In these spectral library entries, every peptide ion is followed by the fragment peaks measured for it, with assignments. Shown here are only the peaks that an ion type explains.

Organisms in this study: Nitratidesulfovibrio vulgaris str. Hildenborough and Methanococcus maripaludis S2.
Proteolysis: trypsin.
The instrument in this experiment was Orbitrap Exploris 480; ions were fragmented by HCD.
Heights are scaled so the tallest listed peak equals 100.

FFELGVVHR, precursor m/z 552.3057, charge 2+
- 102.055;14 imm. E
- 110.072;16 imm. H
- 120.081;100 imm. F
- 175.120;17 y_1+
- 267.150;53 a_2+
- 295.146;27 b_2+
- 411.249;11 y_3+
- 424.189;16 b_3+
- 510.319;8 y_4+
- 567.339;54 y_5+
- 680.424;44 y_6+
- 809.467;64 y_7+
- 956.535;13 y_8+
Reliability: 99%

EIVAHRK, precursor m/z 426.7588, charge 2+
- 102.056;9 a_1+
- 110.072;58 imm. H
- 112.088;8 imm. R-NH3
- 129.103;100 y_1-H2O+
- 130.087;38 y_1-NH3+
- 147.113;93 y_1+
- 215.140;48 a_2+
- 243.135;16 b_2+
- 256.160;8 y_4++
- 305.694;15 y_5++
- 362.236;9 y_6++
- 440.277;21 y_3+
- 511.311;62 y_4+
- 610.381;61 y_5+
Reliability: 98%

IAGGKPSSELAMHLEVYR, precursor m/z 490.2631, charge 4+
- 102.055;5 imm. E
- 104.053;8 imm. M
- 110.072;25 imm. H
- 129.066;6 int. AG
- 136.076;13 imm. Y
- 157.134;29 a_2+
- 175.120;11 y_1+
- 185.129;15 b_2+
- 186.124;32 int. GK
- 243.146;11 int. GGK
- 408.723;18 y_6++
- 437.253;9 y_3+
- 474.240;7 y_7++
- 509.763;6 y_8++
- 511.258;10 y_13+++
- 514.254;5 int. PSSEL
- 566.296;30 y_4+
- 585.291;8 int. PSSELA
- 591.973;16 y_16+++
- 615.652;39 y_17+++
- 674.343;9 y_11++
- 679.382;34 y_5+
- 717.857;16 y_12++
- 757.387;6 y_13-H2O++
- 766.387;100 y_13++
- 816.440;32 y_6+
- 827.434;6 b_9+
- 947.481;21 y_7+
- 1018.518;24 y_8+
- 1131.603;9 y_9+
Reliability: 99%